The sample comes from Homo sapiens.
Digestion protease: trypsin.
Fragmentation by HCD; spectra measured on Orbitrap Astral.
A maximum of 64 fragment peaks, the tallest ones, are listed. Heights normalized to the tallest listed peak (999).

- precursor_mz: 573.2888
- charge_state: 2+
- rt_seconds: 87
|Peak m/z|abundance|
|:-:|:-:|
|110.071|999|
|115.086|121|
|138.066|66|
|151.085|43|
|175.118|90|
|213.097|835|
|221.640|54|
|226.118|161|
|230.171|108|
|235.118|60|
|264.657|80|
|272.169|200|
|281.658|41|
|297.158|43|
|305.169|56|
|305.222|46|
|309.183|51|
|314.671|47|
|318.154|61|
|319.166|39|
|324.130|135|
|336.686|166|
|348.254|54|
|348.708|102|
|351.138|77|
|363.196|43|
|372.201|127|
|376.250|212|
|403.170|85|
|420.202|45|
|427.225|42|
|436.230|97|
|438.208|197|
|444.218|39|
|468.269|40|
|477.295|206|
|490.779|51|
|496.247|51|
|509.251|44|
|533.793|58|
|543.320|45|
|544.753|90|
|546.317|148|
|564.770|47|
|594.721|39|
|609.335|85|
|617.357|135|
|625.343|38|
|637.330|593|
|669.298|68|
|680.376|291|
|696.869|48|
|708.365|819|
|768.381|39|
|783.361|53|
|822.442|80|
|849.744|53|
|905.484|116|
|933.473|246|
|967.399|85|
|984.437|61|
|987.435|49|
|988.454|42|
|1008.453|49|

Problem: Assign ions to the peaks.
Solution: y2 = 213.097 | y4 = 438.208 | y5 = 509.251 | b1 = 376.250 | b2 = 477.295 | b3 = 637.330 | b4 = 708.365 | b6 = 933.473 | y3-NH3 = 324.130 | a1 = 348.254 | a3 = 609.335 | a6 = 905.484 | parent-NH3^2 = 564.770 | internal-PQ = 226.118 | H immonium = 110.071

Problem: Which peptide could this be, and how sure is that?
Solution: [TMTpro]-ATC[Carbamidomethyl]APQHG [0.95]